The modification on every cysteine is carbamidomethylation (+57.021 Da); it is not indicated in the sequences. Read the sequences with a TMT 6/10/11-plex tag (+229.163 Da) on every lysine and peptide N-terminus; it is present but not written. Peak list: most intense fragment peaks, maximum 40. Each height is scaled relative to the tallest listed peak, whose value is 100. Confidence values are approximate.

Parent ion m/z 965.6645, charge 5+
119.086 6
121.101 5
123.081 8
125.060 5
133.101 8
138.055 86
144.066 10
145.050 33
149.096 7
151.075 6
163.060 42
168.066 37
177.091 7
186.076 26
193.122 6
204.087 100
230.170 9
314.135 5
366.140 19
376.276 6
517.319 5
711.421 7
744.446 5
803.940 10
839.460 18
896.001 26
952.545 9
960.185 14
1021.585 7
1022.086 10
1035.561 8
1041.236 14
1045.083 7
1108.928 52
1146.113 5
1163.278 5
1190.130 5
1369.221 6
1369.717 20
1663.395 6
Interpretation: TSVN(HexNAc2Hex8)LSSDGQIIASQFMAYHKPLR
P(correct): 0.90
Other candidates: n/a
PTMs: an N-glycan of composition HexNAc2Hex8 on N4 | Elemental formula: C197[13C]8H333N37[15N]2O90S | Bonds covered: 9 of 23 | Observed mass: 4823.286 Da
Fragment ions: HexNAc fragment oxonium = 138.055; HexNAc fragment oxonium = 144.066; HexNAc-2H2O oxonium = 168.066; HexNAc-H2O oxonium = 186.076; HexNAc oxonium = 204.087; tag ion = 230.170; HexHexNAc oxonium = 366.140; b3+ = 517.319; b5+ = 744.446; y11++ = 803.940; y12++ = 839.460; y13++ = 896.001; y14++ = 952.545; Y0+++ = 1041.236; y16++ = 1045.083; Y1+++ = 1108.928; y18++ = 1146.113; b21++ = 1369.221

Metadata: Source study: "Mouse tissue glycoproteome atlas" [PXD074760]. The sample comes from Mus musculus. Conditions of this sample: strain: C57BL/6N; material: small intestine; extract: glycopeptide enriched (ZIC-HILIC); sex: 5 male and 5 female mice plus pooled reference in one TMT set. Protein digestion was performed with trypsin. Spectra were acquired by HCD fragmentation; the instrument was Orbitrap Exploris 240.